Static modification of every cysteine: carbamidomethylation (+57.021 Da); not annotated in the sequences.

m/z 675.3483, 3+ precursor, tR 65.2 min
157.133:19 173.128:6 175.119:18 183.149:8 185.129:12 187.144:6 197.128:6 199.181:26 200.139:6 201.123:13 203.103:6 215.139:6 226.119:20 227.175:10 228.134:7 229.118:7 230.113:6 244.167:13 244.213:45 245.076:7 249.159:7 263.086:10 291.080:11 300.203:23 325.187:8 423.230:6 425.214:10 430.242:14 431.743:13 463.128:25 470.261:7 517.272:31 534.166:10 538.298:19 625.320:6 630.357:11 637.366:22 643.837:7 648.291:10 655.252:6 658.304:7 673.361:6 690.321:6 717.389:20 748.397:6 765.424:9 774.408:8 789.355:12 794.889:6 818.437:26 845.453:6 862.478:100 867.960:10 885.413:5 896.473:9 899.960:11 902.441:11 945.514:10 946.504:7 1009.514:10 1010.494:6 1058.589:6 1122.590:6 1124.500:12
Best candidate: ALTQNM(ox)NILM(ox)PQVISYR 99%
Mods: oxidation on M6 and oxidation on M10
Theoretical neutral mass: 2023.0231 Da
Precursor mass error: +0.0 ppm
Explained intensity: 37%
Bond coverage: 10 of 16
Fragment annotation:
- 157.133: a2
- 175.119: y1
- 185.129: b2
- 325.187: int. PQV
- 423.230: y7-NH3^2
- 425.214: y3
- 431.743: y7^2
- 538.298: y4
- 637.366: y5
- 748.397: y6-NH3
- 765.424: y6
- 789.355: b7
- 845.453: y7-NH3
- 862.478: y7
- 885.413: b8-NH3
- 902.441: b8
- 945.514: y8-CH4SO
- 1009.514: y8
- 1122.590: y9

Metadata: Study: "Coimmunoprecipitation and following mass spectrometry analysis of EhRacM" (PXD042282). Organism: Entamoeba histolytica HM-1:IMSS. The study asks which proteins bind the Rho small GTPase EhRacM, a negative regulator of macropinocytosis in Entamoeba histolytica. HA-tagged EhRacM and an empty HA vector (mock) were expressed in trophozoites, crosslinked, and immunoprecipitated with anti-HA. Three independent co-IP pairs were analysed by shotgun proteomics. DSP crosslinking, anti-HA agarose immunoprecipitation, HA-peptide elution; SP3 cleanup, reduction/alkylation, on-bead trypsin digestion; nanoLC C18 reverse-phase, Orbitrap Fusion Lumos DDA with HCD; Mascot/Scaffold search. Experimental condition: strain: HM-1:IMSS; material: trophozoites; genotype: HA-EhRacM overexpression; treatment: DSP crosslinking; medium: BIS medium; extract: anti-HA co-immunoprecipitation eluate. The peptides come from proteins digested with trypsin. Data acquired on Orbitrap Fusion Lumos.